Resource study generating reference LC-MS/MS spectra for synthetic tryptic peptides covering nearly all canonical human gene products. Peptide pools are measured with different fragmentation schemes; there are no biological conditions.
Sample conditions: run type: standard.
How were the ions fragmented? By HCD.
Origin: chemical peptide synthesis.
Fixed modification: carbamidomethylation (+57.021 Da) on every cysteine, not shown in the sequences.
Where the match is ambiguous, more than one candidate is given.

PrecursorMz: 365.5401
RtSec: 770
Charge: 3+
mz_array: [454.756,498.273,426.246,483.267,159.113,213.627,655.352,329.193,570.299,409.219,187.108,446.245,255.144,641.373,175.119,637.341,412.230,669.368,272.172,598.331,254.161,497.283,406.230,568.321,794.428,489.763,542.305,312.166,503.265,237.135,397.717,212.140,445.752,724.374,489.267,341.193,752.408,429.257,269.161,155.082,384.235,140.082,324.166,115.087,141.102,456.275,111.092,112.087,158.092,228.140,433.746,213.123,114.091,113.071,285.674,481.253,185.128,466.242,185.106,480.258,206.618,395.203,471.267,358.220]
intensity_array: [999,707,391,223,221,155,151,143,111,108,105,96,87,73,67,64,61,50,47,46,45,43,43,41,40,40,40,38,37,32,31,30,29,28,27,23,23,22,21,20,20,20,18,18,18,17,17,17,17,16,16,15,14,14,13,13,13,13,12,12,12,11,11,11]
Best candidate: VSPRSAAPGPR
ID confidence: very high
Elemental formula: C46H79N17O14
Theoretical neutral mass: 1093.5992 Da
Explained intensity: 87%
Backbone bonds with an ion: 10 of 10
Precursor neutral mass: 1093.598 Da
Order not shown by the fragments: none
Peak assignments: {"175.119": "y1", "272.172": "y2", "329.193": "y3", "426.246": "y4", "213.627": "y4^2+", "497.283": "y5", "568.321": "y6", "655.352": "y7", "406.230": "y8^2+", "454.756": "y9^2+", "498.273": "y10^2+", "187.108": "b2", "598.331": "b6", "669.368": "b7", "158.092": "y1-NH3", "254.161": "y2-H2O", "255.144": "y2-NH3", "312.166": "y3-NH3", "409.219": "y4-NH3", "480.258": "y5-NH3", "637.341": "y7-H2O", "794.428": "y8-NH3", "397.717": "y8-NH3^2+", "445.752": "y9-H2O^2+", "446.245": "y9-NH3^2+", "489.267": "y10-H2O^2+", "489.763": "y10-NH3^2+", "159.113": "a2", "641.373": "a7", "155.082": "int. PG", "341.193": "int. SPR", "412.230": "int. PRSA", "483.267": "int. PRSAA", "112.087": "immonium R-NH3"}